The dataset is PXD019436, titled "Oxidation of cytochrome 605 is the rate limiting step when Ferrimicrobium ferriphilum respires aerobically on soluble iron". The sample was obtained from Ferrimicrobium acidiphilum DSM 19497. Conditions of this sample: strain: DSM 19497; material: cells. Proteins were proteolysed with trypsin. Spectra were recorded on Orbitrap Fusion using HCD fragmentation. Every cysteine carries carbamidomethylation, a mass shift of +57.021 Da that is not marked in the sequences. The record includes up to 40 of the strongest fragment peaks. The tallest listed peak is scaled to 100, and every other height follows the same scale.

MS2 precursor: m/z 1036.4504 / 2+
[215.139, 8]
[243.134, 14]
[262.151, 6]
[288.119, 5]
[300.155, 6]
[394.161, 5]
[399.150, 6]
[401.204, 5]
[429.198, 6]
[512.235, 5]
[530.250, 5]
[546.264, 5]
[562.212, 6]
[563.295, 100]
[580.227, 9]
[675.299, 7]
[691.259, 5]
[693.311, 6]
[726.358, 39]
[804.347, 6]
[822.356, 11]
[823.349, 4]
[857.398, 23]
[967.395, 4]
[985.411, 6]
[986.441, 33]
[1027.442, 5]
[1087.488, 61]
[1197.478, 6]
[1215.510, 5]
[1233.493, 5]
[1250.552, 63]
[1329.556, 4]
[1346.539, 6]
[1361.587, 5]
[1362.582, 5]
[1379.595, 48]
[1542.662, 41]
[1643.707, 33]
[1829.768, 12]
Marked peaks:
262.15,y2
563.30,y5
726.36,y6
857.40,y7
986.44,y8
1087.49,y9
1250.55,y10
1379.60,y11
1542.66,y12
1643.71,y13
1829.77,y15
243.13,b2
300.16,b3
429.20,b4
530.25,b5
693.31,b6
822.36,b7
985.41,b8
1215.51,b10
1346.54,b11
546.26,y5-NH3
1361.59,y11-H2O
512.24,b5-H2O
675.30,b6-H2O
804.35,b7-H2O
215.14,a2
401.20,a4
1027.44,prec-H2O^2
288.12,int GET
394.16,int ETY
1362.58,y11-H2O iso1
Hits:
#1 IEGETYEYTEMYPGFSR | 99%
Modified residues: none; Formula: C93H130N20O32S; Precursor error: -0.9 ppm; Explained intensity: 92%; Cleavages seen: 12 of 16; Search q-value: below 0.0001; Protein match: Rubrerythrin-1 (rbr1, A0A0D8FWX3); Protein's organism: Ferrimicrobium acidiphilum; Neutral mass: 2070.886 Da; Cleavage: one end was not made by the enzyme